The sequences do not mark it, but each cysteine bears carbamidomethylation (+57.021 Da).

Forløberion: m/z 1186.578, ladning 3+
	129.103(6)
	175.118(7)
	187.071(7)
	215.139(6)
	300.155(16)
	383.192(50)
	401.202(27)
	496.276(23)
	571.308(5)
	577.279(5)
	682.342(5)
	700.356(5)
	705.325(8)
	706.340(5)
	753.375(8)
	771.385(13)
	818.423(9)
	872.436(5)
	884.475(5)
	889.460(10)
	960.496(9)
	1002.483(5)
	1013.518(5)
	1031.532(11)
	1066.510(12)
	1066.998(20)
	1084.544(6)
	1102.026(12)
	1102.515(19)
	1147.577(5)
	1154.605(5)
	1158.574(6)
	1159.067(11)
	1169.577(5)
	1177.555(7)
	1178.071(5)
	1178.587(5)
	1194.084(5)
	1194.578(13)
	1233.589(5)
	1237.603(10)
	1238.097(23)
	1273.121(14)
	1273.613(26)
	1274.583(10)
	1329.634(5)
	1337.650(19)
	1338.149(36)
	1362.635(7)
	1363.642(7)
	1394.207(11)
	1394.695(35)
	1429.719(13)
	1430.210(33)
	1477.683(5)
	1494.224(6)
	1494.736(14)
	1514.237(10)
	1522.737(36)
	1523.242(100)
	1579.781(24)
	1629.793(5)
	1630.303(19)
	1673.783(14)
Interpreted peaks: 175.118 -> y1 | 577.279 -> y5 | 705.325 -> y6 | 818.423 -> y7 | 889.460 -> y8 | 960.496 -> y9 | 1031.532 -> y10 | 1233.589 -> y12 | 1362.635 -> y13 | 1477.683 -> y14 | 1673.783 -> y16 | 1002.483 -> y19++ | 1066.510 -> y21++ | 1102.026 -> y22++ | 1158.574 -> y23++ | 1194.084 -> y24++ | 1237.603 -> y25++ | 1273.121 -> y26++ | 1337.650 -> y27++ | 1429.719 -> y29++ | 1494.224 -> y30++ | 1522.737 -> y31++ | 1629.793 -> y33++ | 187.071 -> b2 | 300.155 -> b3 | 401.202 -> b4 | 571.308 -> b6 | 700.356 -> b7 | 771.385 -> b8 | 884.475 -> b9 | 1013.518 -> b10 | 1084.544 -> b11 | 872.436 -> y8-NH3 | 1514.237 -> y31-NH3++ | 383.192 -> b4-H2O | 496.276 -> b5-H2O | 682.342 -> b7-H2O | 753.375 -> b8-H2O | 215.139 -> internal-IT | 1159.067 -> y23++ isotope | 1194.578 -> y24++ isotope | 1238.097 -> y25++ isotope | 1273.613 -> y26++ isotope | 1338.149 -> y27++ isotope | 1363.642 -> y13 isotope | 1430.210 -> y29++ isotope | 1494.736 -> y30++ isotope | 1523.242 -> y31++ isotope
Sequences that fit:
1) DAITIGEALEASAIAGASDKPVDESDAAAIQAAEMR (99%)
Modifications: none | Calculated monoisotopic mass: 3556.7203 Da | Intensity explained: 79% | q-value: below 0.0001 | Observed mass: 3556.712 Da | Order taken from the database: D1-A2, G16-A17, S18-K20, P21-V22, S25-D26, A32-M35

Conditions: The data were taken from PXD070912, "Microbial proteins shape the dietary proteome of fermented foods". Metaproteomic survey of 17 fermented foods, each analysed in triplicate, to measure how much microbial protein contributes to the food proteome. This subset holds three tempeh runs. The protease used was trypsin. Instrument = Orbitrap Exploris 480; fragmentation = HCD.